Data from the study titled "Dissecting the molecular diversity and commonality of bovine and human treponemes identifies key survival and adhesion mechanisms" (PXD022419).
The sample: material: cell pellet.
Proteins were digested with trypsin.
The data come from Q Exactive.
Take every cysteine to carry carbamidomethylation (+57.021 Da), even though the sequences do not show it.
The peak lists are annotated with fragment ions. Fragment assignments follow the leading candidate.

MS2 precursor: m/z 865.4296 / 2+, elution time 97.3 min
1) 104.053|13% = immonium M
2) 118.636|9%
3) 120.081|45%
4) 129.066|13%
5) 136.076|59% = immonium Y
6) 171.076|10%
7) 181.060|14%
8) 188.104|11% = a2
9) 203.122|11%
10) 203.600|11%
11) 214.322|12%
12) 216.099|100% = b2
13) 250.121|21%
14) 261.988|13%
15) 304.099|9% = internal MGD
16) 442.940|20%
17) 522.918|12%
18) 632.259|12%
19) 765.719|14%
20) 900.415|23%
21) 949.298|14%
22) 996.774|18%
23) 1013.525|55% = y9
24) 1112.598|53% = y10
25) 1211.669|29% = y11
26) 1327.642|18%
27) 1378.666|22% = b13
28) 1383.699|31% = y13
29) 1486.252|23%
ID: TNMGDVVLAEVLNYGL with a sodium ion in place of a proton (+21.982 Da); the site is not settled (0.40)
Precursor neutral mass: 1728.845 Da